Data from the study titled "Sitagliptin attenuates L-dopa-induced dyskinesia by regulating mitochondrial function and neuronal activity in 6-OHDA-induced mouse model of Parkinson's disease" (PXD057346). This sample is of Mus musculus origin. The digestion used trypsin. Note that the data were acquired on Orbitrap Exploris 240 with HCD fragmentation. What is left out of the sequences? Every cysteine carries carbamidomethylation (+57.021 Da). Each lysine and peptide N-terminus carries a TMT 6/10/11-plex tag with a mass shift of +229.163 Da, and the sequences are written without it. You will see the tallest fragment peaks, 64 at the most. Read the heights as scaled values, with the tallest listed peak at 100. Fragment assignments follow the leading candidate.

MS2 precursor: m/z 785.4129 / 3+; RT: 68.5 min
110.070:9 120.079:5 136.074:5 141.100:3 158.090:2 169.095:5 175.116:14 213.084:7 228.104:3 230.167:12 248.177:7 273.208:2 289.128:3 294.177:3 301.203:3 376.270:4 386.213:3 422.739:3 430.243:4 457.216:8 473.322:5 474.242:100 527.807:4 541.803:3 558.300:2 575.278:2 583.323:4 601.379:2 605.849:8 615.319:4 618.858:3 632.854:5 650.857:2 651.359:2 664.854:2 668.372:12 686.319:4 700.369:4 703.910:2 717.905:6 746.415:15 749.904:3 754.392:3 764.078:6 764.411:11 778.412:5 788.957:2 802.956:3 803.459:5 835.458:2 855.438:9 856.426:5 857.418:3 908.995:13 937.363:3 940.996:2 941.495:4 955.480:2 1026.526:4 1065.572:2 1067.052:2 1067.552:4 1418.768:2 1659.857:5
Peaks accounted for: y4 at 474.242; y1 at 175.116; intact tag at 230.167; prec-CH4SO³⁺ iso1 at 764.411; b6-NH3 at 855.438; y4-NH3 at 457.216; int(PD) at 213.084; prec-CH4SO³⁺ at 764.078; b13²⁺ at 778.412; y8 at 856.426; int(PA) at 169.095; b16²⁺ iso1 at 941.495; y10 at 1026.526; b4 at 615.319; b11²⁺ at 700.369; y6 at 686.319; b2 at 430.243; y2-NH3 at 289.128; b12²⁺ at 749.904; b8²⁺ at 541.803; b5-NH3 at 754.392; b1 at 301.203; int(PA-CO) at 141.100; b5²⁺ at 386.213; y9 at 955.480; b3 at 558.300; b10²⁺ at 664.854; b16²⁺ at 940.996; y14-CH4SO at 1418.768; y1-NH3 at 158.090; a1 at 273.208; b8-NH3 at 1065.572
ID: AEQGRTPLM(+15.99)VAVGLPDPAMR [0.99]
Formula: C98[13C]4H173N28[15N]O30S2
Monoisotopic mass: 2353.2449 Da
Precursor mass error: -11.9 ppm
Matched intensity: 62%
Protein's organism: Mus musculus
Neutral mass: 2353.217 Da
Residues the ladder does not order: T6-L8, M9-V10, P15-D16, P17-M19